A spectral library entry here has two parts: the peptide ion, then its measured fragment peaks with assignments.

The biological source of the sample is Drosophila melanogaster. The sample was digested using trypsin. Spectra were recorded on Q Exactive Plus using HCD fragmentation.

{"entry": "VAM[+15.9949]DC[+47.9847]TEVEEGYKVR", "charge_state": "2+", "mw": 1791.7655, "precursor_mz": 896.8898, "data": {"175.119": [31.4, "y1"], "187.968": 3.9, "198.903": 4.4, "223.829": 17.3, "247.466": 4.2, "257.599": 3.5, "263.070": [6.9, "internal M[+15.9949]D"], "274.187": [15.4, "y2"], "304.734": 5.0, "334.107": [13.1, "internal AM[+15.9949]D"], "355.731": 4.2, "358.162": [5.3, "internal EVE"], "402.281": [21.9, "y3"], "433.176": [17.8, "b4"], "456.218": 4.3, "467.145": 5.0, "476.217": 7.4, "504.738": 4.5, "507.971": 5.2, "565.346": [9.0, "y4"], "585.234": 6.1, "622.367": [57.1, "y5"], "639.207": 5.0, "644.154": 5.9, "667.207": [9.2, "b6-H2O"], "667.276": 4.7, "685.218": [10.1, "b6"], "697.179": 8.4, "714.280": 4.8, "724.340": 5.4, "751.410": [36.9, "y6"], "760.903": 10.2, "796.251": [18.2, "b7-H2O"], "814.258": [19.7, "b7"], "816.932": 6.8, "816.999": 7.2, "838.914": 5.8, "847.396": 5.2, "864.375": 6.4, "865.409": 5.8, "880.452": [100.0, "y7"], "904.677": 5.9, "913.331": [6.2, "b8"], "961.510": [7.9, "y8-H2O"], "979.519": [30.7, "y8"], "1043.599": 5.2, "1081.287": 6.4, "1108.566": [26.9, "y9"], "1114.966": 4.9, "1209.612": [9.6, "y10"], "1360.611": [8.6, "y11"], "1699.535": 6.4}}
Est. probability: 90%